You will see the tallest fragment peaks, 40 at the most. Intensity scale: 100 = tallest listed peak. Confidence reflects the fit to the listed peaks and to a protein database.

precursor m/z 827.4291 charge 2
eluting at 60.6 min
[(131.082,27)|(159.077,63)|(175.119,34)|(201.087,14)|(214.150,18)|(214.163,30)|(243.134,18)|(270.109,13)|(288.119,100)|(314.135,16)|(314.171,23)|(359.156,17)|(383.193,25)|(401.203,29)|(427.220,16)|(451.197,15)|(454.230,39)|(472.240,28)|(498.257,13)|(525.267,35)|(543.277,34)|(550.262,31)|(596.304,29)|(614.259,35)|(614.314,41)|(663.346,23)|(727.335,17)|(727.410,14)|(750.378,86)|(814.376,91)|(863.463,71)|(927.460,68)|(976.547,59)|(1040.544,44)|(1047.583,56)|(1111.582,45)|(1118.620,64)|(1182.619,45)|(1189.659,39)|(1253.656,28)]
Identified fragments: {"b3": 288.119, "y6": 814.376, "y6-CH4SO": 750.378, "y7-CH4SO": 863.463, "y7": 927.460, "y10-CH4SO": 1118.620, "b2": 159.077, "y8-CH4SO": 976.547, "y9-CH4SO": 1047.583, "y9": 1111.582, "y10": 1182.619, "y8": 1040.544, "b7": 614.314, "b5-H2O": 454.230, "y11-CH4SO": 1189.659, "b6-H2O": 525.267, "y4": 614.259, "b6": 543.277, "y1": 175.119, "y4-CH4SO": 550.262, "b4": 401.203, "b7-H2O": 596.304, "y11": 1253.656, "b5": 472.240, "a2": 131.082, "b4-H2O": 383.193, "y5-CH4SO": 663.346, "int AEL": 314.171, "int EL": 243.134, "y3": 451.197, "int AE": 201.087, "b3-H2O": 270.109}
Match: SAELAAALLSIYM[+15.9949]ER (confidence 99%)
Modified residues: oxidation on M13; Calculated mass: 1652.8444 Da; Mass error: -0.4 ppm; Share of listed intensity explained: 91%; Bonds covered: 11 of 14; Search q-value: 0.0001; Taxon: Homo sapiens; Precursor neutral mass: 1652.844 Da

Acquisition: Experimental condition: material: SDS-PAGE gel band of immunoprecipitate; treatment: immunoprecipitation with monoclonal antibody; extract: antibody pull-down, in-gel digest. Enzyme used for proteolysis: trypsin. The method of fragmentation was HCD.